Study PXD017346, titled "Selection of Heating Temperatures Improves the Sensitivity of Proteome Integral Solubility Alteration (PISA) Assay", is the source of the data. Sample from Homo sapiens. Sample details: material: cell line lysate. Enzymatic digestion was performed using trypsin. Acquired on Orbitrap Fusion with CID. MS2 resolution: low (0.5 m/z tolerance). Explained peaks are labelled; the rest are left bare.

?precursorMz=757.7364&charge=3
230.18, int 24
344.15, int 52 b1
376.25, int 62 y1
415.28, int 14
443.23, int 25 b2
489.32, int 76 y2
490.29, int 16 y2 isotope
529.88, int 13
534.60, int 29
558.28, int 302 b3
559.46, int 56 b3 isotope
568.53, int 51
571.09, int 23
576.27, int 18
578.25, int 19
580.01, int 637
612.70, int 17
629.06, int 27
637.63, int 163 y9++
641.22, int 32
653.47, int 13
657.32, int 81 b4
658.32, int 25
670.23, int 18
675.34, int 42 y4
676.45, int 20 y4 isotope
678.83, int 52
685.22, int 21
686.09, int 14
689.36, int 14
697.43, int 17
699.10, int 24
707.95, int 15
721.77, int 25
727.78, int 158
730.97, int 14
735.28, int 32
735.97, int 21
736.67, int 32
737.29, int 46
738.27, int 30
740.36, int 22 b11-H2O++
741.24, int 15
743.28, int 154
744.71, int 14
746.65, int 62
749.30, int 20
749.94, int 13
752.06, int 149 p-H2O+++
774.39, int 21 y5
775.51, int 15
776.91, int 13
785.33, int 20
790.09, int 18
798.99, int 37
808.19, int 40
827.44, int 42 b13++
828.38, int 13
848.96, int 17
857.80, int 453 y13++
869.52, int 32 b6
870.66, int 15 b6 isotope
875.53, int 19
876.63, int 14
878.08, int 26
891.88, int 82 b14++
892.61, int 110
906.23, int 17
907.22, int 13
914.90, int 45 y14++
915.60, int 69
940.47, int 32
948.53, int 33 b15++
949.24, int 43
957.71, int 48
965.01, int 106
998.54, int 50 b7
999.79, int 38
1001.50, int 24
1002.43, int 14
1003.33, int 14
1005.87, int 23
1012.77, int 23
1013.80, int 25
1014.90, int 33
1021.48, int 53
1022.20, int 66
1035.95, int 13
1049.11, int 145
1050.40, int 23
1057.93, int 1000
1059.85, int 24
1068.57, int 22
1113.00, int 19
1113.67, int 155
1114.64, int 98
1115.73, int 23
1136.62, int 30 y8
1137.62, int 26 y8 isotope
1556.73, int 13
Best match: (+229.16)-NVDVVLEDTC(+57.02)TVGEIK(+229.16), carrying a sodium ion in place of a proton (+21.982 Da) at an undetermined site 90%
Protein match: FAS-associated factor 1 (FAF1, Q9UNN5); Location: 111-126; Observed mass: 2270.187 Da